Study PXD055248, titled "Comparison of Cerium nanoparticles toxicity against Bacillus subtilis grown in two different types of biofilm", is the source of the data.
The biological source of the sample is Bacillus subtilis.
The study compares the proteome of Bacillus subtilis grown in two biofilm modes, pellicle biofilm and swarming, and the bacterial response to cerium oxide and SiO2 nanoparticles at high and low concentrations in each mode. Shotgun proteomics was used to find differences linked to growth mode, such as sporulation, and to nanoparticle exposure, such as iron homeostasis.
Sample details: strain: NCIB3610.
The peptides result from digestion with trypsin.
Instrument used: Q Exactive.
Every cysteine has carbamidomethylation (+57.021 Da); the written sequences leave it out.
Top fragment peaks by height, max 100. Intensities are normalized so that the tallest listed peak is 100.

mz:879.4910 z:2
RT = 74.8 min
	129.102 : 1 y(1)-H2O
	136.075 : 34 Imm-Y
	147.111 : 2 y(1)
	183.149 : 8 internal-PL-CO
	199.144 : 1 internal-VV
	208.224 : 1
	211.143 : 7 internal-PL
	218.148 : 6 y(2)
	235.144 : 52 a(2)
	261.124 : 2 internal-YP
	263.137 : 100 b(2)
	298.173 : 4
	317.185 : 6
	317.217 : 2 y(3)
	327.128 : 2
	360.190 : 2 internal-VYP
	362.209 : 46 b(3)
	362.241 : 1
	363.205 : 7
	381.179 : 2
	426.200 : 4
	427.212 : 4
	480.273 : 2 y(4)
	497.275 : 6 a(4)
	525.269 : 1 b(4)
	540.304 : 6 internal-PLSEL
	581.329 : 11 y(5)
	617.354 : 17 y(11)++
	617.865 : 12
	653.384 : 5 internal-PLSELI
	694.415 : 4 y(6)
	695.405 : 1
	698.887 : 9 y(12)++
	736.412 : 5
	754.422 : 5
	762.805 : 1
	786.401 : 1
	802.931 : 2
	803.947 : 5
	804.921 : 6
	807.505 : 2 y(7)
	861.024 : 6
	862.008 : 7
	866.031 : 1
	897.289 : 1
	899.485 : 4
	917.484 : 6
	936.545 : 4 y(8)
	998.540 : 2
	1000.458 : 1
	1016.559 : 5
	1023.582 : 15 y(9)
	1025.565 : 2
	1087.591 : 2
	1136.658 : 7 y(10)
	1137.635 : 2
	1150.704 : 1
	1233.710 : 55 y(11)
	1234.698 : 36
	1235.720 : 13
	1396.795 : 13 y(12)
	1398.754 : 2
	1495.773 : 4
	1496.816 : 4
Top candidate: YVVYPLSELITYVAK [99%]
Modified residues: none; Formula: C86H132N16O23; Precursor error: +1.3 ppm; Share of listed intensity explained: 71%; Bond coverage: 13 of 14; Species: Bacillus subtilis; Residues whose order the peaks leave open: Y1-V2